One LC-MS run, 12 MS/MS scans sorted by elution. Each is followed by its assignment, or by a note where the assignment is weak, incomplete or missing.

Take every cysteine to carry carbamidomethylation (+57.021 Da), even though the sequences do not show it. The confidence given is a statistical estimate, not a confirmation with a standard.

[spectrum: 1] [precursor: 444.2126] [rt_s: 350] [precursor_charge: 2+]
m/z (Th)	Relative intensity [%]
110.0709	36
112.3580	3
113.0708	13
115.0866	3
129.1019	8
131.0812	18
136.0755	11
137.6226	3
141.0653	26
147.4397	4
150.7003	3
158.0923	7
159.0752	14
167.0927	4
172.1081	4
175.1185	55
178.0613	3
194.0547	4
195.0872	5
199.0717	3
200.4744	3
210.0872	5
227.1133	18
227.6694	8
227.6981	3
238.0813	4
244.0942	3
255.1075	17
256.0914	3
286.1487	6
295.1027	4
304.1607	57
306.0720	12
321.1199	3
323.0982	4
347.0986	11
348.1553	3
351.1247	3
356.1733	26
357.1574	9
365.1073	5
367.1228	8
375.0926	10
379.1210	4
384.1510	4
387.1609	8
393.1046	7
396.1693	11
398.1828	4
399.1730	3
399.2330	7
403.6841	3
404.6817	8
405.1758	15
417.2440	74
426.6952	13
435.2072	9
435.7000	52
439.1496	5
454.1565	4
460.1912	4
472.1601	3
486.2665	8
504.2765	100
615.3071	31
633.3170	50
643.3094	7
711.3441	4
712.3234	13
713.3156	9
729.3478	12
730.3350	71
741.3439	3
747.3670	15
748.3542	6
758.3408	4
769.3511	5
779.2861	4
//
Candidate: GT(-h2o)NESLER 0.75; else GTNE(-h2o)SLER 0.05
Fragment ions for the leading candidate: 113.0708 a2; 141.0653 b2; 158.0923 y1-NH3; 175.1185 y1; 227.1133 a3; 238.0813 b3-NH3; 244.0942 internal-NE; 255.1075 b3; 286.1487 y2-H2O; 304.1607 y2; 367.1228 b4-NH3; 384.1510 b4; 399.2330 y3-H2O; 417.2440 y3; 435.2072 precursor-H2O²⁺; 435.7000 precursor-NH3²⁺; 454.1565 b5-NH3; 486.2665 y4-H2O; 504.2765 y4; 615.3071 y5-H2O; 633.3170 y5; 713.3156 b7; 729.3478 y6-H2O; 730.3350 y6-NH3; 747.3670 y6

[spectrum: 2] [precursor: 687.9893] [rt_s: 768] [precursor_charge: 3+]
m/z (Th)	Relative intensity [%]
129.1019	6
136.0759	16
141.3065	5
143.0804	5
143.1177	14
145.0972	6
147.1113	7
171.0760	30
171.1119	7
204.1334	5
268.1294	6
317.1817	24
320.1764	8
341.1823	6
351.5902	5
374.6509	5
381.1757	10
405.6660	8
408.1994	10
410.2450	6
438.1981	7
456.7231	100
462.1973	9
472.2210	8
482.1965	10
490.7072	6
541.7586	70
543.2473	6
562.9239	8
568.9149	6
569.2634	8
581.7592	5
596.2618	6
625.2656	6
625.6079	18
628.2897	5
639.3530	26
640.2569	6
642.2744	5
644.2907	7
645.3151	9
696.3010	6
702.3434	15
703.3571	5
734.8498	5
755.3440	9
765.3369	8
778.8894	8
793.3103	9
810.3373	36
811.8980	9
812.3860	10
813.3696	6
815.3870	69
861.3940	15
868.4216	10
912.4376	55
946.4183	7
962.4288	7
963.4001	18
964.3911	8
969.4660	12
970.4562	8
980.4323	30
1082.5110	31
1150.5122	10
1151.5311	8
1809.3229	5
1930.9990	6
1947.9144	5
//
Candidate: GLP(ox)GPP(ox)GSNGNP(ox)GPP(ox)GPSGSP(ox)GK 0.70
Fragment ions: 129.1019 y1-H2O; 143.0804 internal-P(ox)G-CO; 143.1177 a2; 147.1113 y1; 171.0760 internal-P(ox)G; 171.1119 b2; 204.1334 y2; 268.1294 internal-P(ox)GP; 317.1817 y3; 341.1823 b4; 381.1757 internal-P(ox)GPP(ox); 408.1994 y9²⁺; 438.1981 internal-P(ox)GPP(ox)G; 456.7231 y10²⁺; 541.7586 y12²⁺; 628.2897 y7-NH3; 645.3151 y7; 702.3434 y8; 815.3870 y9; 861.3940 y19²⁺; 912.4376 y10; 946.4183 y21²⁺; 962.4288 b11-H2O; 963.4001 b11-NH3; 969.4660 y11; 980.4323 b11; 1082.5110 y12; 1150.5122 b13

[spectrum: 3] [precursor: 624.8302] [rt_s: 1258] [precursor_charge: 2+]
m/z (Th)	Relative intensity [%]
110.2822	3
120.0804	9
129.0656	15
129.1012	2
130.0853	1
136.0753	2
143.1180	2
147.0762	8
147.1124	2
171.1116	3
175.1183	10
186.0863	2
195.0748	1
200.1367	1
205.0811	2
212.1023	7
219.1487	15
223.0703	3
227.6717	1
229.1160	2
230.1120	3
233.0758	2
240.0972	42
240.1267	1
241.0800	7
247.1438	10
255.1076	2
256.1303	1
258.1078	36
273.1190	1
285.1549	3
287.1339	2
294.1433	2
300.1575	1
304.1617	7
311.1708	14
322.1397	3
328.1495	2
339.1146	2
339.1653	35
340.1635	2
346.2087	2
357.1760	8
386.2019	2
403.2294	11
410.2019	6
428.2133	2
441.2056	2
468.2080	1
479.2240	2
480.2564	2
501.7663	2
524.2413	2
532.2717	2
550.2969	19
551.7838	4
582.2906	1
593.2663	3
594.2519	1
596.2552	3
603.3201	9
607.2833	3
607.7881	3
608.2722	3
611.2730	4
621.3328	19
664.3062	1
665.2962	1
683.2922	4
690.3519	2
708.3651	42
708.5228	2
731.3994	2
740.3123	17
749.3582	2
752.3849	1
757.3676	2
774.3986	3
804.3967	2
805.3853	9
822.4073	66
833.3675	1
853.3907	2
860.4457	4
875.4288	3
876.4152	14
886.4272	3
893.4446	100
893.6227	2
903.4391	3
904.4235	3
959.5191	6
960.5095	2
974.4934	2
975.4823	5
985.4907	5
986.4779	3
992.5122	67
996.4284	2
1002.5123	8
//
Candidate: FVVEK(carb)AEQQK 0.35
Fragment ions: 120.0804 F immonium; 129.1012 y1-H2O; 130.0853 y1-NH3; 147.1124 y1; 219.1487 a2; 247.1438 b2; 346.2087 b3; 386.2019 y3-NH3; 403.2294 y3; 501.7663 y8²⁺; 532.2717 y4; 551.7838 b9²⁺; 603.3201 y5; 774.3986 y6; 886.4272 y7-NH3; 903.4391 y7; 974.4934 b8; 985.4907 y8-NH3; 1002.5123 y8

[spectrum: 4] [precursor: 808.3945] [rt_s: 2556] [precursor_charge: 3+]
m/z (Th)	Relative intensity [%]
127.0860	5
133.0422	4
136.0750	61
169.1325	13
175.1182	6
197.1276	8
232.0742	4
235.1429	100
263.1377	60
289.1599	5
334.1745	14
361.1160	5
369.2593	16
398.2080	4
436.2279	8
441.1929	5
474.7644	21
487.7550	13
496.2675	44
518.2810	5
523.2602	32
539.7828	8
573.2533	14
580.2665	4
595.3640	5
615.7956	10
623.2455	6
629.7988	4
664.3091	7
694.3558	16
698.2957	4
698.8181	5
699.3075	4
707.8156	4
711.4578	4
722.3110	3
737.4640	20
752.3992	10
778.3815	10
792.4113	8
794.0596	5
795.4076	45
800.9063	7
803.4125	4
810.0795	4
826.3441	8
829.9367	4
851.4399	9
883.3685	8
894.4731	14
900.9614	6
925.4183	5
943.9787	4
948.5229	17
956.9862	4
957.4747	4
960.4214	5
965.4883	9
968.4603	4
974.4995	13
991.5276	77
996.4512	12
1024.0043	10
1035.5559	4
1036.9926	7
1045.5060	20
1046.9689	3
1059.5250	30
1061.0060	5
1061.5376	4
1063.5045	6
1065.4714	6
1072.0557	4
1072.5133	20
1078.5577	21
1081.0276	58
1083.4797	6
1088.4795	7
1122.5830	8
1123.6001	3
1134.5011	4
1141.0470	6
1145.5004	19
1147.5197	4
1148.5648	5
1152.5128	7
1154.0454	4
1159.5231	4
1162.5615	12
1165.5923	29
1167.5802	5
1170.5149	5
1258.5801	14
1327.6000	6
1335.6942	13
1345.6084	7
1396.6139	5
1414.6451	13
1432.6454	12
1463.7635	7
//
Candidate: VYACEVTHQGLSSPVTK(carb)SFNR 0.90
Modifications: carbamylation on K17
Formula: C104H163N31O34S
Intensity explained: 73%
Residues whose order the peaks leave open: none
Fragment ions: 133.0422 C(cam) immonium; 136.0750 Y immonium; 169.1325 internal-PV-CO; 175.1182 y1; 197.1276 internal-PV; 232.0742 internal-AC; 235.1429 a2; 263.1377 b2; 289.1599 y2; 334.1745 b3; 361.1160 internal-ACE; 398.2080 y6²⁺; 436.2279 y3; 487.7550 y8-NH3²⁺; 496.2675 y8²⁺; 523.2602 y4; 539.7828 y9²⁺; 573.2533 b10²⁺; 623.2455 b5; 629.7988 b11²⁺; 664.3091 b12-H2O²⁺; 694.3558 y5; 707.8156 b13-H2O²⁺; 722.3110 b6; 778.3815 y6-NH3; 795.4076 y6; 800.9063 y14²⁺; 851.4399 y15²⁺; 894.4731 y7; 900.9614 y16²⁺; 960.4214 b8; 965.4883 y17²⁺; 974.4995 y8-NH3; 991.5276 y8; 1036.9926 y18-NH3²⁺; 1045.5060 y18²⁺; 1061.5376 y9-NH3; 1072.5133 y19-NH3²⁺; 1078.5577 y9; 1081.0276 y19²⁺; 1088.4795 b9; 1145.5004 b10; 1148.5648 y10-NH3; 1154.0454 y20-NH3²⁺; 1162.5615 y20²⁺; 1165.5923 y10; 1258.5801 b11; 1327.6000 b12-H2O; 1335.6942 y12; 1345.6084 b12; 1414.6451 b13-H2O; 1432.6454 b13; 1463.7635 y13

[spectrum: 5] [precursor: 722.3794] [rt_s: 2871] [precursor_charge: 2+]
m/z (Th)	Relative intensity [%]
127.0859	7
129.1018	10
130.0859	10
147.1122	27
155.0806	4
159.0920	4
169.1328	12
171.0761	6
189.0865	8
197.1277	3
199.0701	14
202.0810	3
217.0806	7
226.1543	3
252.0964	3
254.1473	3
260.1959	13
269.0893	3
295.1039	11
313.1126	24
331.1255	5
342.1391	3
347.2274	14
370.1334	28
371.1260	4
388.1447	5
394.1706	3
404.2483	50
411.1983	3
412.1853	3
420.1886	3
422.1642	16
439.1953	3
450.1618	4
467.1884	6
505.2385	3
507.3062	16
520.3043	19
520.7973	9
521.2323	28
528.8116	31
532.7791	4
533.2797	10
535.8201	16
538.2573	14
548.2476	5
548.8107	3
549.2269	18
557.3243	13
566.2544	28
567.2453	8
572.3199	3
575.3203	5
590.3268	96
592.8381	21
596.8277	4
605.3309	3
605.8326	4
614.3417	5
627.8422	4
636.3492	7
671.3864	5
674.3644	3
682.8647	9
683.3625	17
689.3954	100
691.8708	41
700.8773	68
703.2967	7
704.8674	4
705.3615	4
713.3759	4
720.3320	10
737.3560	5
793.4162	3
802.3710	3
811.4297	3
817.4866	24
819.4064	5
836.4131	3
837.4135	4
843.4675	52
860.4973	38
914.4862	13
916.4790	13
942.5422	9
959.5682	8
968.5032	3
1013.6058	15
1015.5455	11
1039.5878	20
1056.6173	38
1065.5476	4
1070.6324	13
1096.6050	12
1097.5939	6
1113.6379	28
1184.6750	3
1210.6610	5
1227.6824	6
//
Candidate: ESNGPVK(carb)VWGSIK 0.90
Modifications: carbamylation on K7
Formula: C64H102N18O20
Intensity explained: 59%
Residues whose order the peaks leave open: E1-S2
Fragment ions: 127.0859 internal-GP-CO; 129.1018 y1-H2O; 130.0859 y1-NH3; 147.1122 y1; 155.0806 internal-GP; 159.0920 W immonium; 169.1328 internal-PV-CO; 189.0865 a2; 197.1277 internal-PV; 199.0701 b2-H2O; 202.0810 internal-SN; 217.0806 b2; 254.1473 internal-GPV; 260.1959 y2; 313.1126 b3-H2O; 331.1255 b3; 347.2274 y3; 370.1334 b4-H2O; 388.1447 b4; 404.2483 y4; 467.1884 b5-H2O; 528.8116 y9²⁺; 548.8107 y10-NH3²⁺; 557.3243 y10²⁺; 566.2544 b6-H2O; 572.3199 y5-H2O; 590.3268 y5; 605.8326 y11-NH3²⁺; 614.3417 y11²⁺; 671.3864 y6-H2O; 689.3954 y6; 713.3759 precursor-H2O²⁺; 737.3560 b7-H2O; 837.4135 b8-NH3; 843.4675 y7-NH3; 860.4973 y7; 942.5422 y8-NH3; 959.5682 y8; 1039.5878 y9-NH3; 1056.6173 y9; 1096.6050 y10-NH3; 1113.6379 y10; 1210.6610 y11-NH3; 1227.6824 y11

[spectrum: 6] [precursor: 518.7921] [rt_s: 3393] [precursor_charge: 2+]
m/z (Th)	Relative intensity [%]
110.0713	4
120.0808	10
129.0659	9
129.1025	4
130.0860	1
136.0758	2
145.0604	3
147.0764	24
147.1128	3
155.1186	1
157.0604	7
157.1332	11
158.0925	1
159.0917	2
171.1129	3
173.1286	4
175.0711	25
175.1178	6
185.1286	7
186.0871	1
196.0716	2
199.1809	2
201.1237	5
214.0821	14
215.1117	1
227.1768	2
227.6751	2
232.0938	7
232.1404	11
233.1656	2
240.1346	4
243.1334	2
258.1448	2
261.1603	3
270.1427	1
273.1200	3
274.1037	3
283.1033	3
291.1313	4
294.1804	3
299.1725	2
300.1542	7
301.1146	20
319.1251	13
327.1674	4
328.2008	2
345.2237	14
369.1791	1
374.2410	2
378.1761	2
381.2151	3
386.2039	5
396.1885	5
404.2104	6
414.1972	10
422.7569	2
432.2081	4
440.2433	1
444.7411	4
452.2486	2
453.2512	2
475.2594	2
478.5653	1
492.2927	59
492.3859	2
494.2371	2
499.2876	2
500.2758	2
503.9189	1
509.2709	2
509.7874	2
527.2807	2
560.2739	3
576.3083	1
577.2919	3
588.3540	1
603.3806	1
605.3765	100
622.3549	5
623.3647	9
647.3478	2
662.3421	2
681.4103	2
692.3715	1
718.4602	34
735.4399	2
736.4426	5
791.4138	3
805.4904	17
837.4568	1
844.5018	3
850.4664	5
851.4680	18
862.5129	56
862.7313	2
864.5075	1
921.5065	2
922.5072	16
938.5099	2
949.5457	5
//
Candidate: SSGSILFLGR 0.99
Modifications: none
Formula: C46H77N13O14
Intensity explained: 71%
Residues whose order the peaks leave open: none
Fragment ions: 120.0808 F immonium; 145.0604 internal-SG; 147.0764 a2; 157.0604 b2-H2O; 158.0925 y1-NH3; 171.1129 internal-LG; 173.1286 internal-SI-CO; 175.0711 b2; 175.1178 y1; 199.1809 internal-IL-CO; 201.1237 internal-SI; 214.0821 b3-H2O; 215.1117 y2-NH3; 227.1768 internal-IL; 232.0938 b3; 232.1404 y2; 233.1656 internal-LF-CO; 240.1346 internal-GSI-H2O; 258.1448 internal-GSI; 261.1603 internal-LF; 291.1313 a4; 301.1146 b4-H2O; 319.1251 b4; 328.2008 y3-NH3; 345.2237 y3; 374.2410 internal-ILF; 404.2104 a5; 414.1972 b5-H2O; 422.7569 y8-H2O²⁺; 432.2081 b5; 492.2927 y4; 509.7874 precursor-H2O²⁺; 527.2807 b6-H2O; 588.3540 y5-NH3; 605.3765 y5; 718.4602 y6; 805.4904 y7; 844.5018 y8-H2O; 862.5129 y8; 949.5457 y9

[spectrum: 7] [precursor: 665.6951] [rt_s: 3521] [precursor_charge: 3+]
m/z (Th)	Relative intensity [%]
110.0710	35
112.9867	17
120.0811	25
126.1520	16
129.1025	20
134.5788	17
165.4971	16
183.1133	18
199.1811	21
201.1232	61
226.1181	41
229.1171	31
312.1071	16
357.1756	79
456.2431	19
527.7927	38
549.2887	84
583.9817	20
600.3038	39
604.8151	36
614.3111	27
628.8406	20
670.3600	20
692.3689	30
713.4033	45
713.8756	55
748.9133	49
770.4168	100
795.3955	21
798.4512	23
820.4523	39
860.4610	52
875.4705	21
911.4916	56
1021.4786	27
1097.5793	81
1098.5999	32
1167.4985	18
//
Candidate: VEQVLSLEPQHELK(carb)FR 0.30
Fragment ions: 110.0710 H immonium; 120.0811 F immonium; 201.1232 a2; 226.1181 internal-PQ; 229.1171 b2; 357.1756 b3; 456.2431 b4; 549.2887 y8²⁺; 604.8151 y9-H2O²⁺; 670.3600 y10²⁺; 713.8756 y11²⁺; 770.4168 y12²⁺; 875.4705 y14-NH3²⁺; 1097.5793 y8

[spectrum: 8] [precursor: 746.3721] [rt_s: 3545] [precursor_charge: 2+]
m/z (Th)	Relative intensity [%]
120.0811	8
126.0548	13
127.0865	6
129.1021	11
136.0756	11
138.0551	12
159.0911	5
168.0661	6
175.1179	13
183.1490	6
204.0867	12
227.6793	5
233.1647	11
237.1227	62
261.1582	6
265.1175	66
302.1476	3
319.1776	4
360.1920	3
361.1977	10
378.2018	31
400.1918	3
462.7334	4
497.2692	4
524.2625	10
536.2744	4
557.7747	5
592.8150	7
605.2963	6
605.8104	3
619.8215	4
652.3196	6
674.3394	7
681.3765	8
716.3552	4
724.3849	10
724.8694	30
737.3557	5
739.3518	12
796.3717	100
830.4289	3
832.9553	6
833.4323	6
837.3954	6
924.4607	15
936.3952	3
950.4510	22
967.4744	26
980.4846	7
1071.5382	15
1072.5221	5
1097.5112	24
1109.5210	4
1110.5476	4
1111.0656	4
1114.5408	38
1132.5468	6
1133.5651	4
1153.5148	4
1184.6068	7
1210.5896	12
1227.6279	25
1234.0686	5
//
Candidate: no confident match

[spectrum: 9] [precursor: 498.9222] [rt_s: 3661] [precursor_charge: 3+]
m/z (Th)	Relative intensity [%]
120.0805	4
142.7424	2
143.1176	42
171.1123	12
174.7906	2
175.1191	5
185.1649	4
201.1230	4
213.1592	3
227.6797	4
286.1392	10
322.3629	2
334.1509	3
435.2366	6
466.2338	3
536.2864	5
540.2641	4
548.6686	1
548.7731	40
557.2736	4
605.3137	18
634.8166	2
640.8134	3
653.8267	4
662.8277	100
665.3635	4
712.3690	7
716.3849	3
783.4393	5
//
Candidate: AVDIPGLEAATPYR plus a sodium ion in place of a proton (+21.982 Da), site not determined 0.90
Fragment ions: 143.1176 a2; 171.1123 b2; 175.1191 y1; 286.1392 b3; 435.2366 y3; 536.2864 y4; 540.2641 y10-NH3²⁺; 548.7731 y10²⁺; 605.3137 y11²⁺; 653.8267 y12-H2O²⁺; 662.8277 y12²⁺; 712.3690 y13²⁺

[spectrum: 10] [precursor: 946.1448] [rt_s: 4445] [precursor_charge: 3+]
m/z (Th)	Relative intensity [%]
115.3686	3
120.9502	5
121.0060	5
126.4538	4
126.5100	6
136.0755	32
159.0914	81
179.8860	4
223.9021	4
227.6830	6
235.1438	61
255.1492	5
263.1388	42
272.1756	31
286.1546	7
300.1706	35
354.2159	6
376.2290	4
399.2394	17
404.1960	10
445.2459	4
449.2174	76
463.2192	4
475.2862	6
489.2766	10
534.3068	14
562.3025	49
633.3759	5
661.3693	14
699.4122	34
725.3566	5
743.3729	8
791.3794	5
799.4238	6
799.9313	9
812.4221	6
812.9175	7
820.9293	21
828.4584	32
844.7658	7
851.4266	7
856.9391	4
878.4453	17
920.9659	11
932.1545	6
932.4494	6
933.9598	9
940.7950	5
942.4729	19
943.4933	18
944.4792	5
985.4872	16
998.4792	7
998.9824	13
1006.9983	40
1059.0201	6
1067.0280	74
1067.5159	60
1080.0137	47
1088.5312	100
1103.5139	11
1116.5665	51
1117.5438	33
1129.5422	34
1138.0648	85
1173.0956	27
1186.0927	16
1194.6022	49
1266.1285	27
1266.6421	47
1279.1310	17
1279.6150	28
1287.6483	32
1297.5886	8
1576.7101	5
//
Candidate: YVWLVYEQDRPLK(carb)CDEPILSNR 0.80
Fragment ions: 136.0755 Y immonium; 159.0914 W immonium; 235.1438 a2; 263.1388 b2; 272.1756 internal-WL-CO; 286.1546 internal-VW; 300.1706 internal-WL; 399.2394 internal-VWL; 449.2174 b3; 489.2766 y4; 534.3068 a4; 562.3025 b4; 633.3759 a5; 661.3693 b5; 699.4122 y6; 725.3566 b11²⁺; 812.4221 y13-NH3²⁺; 812.9175 y13-NH3²⁺ iso1; 820.9293 y13²⁺; 828.4584 y7; 878.4453 y14²⁺; 933.9598 y15-NH3²⁺; 942.4729 y15²⁺; 943.4933 y8; 998.4792 y16-NH3²⁺; 998.9824 y16-NH3²⁺ iso1; 1006.9983 y16²⁺; 1080.0137 y17-NH3²⁺; 1088.5312 y17²⁺; 1103.5139 y9; 1129.5422 y18-NH3²⁺; 1138.0648 y18²⁺; 1186.0927 y19-NH3²⁺; 1194.6022 y19²⁺; 1266.1285 b20-NH3²⁺; 1279.1310 y20-NH3²⁺; 1287.6483 y20²⁺

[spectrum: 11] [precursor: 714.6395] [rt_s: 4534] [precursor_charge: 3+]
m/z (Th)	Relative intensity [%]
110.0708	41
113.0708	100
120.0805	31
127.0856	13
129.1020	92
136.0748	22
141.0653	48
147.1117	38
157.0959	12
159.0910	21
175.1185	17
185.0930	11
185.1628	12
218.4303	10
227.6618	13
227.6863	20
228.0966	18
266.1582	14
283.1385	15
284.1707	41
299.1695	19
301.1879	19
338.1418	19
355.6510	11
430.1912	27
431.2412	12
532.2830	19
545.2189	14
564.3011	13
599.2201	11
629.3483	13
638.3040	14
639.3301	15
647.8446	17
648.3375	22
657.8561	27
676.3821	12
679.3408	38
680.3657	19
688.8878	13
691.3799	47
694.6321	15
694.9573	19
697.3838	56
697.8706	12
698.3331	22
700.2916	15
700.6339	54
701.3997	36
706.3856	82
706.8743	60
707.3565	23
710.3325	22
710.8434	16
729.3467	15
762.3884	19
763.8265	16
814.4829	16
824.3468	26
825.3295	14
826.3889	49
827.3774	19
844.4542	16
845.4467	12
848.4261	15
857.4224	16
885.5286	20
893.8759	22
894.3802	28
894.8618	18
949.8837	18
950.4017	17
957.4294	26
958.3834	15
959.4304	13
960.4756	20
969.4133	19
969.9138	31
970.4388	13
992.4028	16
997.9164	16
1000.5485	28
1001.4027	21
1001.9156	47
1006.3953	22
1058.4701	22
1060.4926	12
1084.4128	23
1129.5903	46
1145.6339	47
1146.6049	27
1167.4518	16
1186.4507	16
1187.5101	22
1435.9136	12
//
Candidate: (carb)-PSQMEHAMETMM(ox)FTFHK 0.50
Fragment ions: 110.0708 H immonium; 113.0708 a1; 120.0805 F immonium; 129.1020 y1-H2O; 141.0653 b1; 147.1117 y1; 228.0966 b2; 266.1582 y2-H2O; 284.1707 y2; 338.1418 b3-H2O; 431.2412 y3; 532.2830 y4; 599.2201 b5-NH3; 679.3408 y5; 762.3884 y6-CH4SO; 763.8265 y12²⁺; 824.3468 b7; 826.3889 y6; 893.8759 y14²⁺; 894.3802 y14²⁺ iso1; 957.4294 y7; 969.4133 y16-CH4SO²⁺; 969.9138 y16-CH4SO²⁺ iso1; 992.4028 y16-H2O²⁺; 1001.4027 y16²⁺; 1058.4701 y8; 1084.4128 b9; 1167.4518 b10-H2O; 1187.5101 y9

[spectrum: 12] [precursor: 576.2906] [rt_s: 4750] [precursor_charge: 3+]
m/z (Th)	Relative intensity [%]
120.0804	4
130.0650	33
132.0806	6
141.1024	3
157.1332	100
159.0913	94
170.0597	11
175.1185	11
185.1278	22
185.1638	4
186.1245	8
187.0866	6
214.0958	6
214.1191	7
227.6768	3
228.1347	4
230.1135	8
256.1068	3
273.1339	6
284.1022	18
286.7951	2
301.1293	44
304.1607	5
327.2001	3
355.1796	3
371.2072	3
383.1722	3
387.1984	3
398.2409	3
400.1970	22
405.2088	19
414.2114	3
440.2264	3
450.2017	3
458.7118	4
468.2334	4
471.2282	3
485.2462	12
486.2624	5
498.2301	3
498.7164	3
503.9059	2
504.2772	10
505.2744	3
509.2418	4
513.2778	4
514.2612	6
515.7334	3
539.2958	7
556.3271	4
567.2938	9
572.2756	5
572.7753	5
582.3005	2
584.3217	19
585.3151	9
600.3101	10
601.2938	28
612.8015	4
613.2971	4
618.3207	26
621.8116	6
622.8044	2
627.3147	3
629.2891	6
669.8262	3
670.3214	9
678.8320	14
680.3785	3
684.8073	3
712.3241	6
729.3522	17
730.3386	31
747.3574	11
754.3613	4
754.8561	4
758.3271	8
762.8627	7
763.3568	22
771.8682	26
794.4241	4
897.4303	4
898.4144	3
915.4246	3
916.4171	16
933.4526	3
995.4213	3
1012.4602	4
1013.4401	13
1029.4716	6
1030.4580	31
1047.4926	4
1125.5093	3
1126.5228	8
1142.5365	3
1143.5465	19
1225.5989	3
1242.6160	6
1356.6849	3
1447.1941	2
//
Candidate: not identified

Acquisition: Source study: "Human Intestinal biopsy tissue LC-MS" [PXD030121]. The sample material stems from Homo sapiens. Proteomic analysis of colon biopsy tissue from ulcerative colitis patients, comparing responders and non-responders to infliximab, and severe versus mild disease without infliximab history. The aim is to identify candidate drug targets and predictors of non-response to infliximab. Sample conditions: material: colon biopsy tissue; clinical group: severe ulcerative colitis; treatment: none (no infliximab history). The proteins were cleaved with trypsin. Setup: Orbitrap Exploris 480, HCD.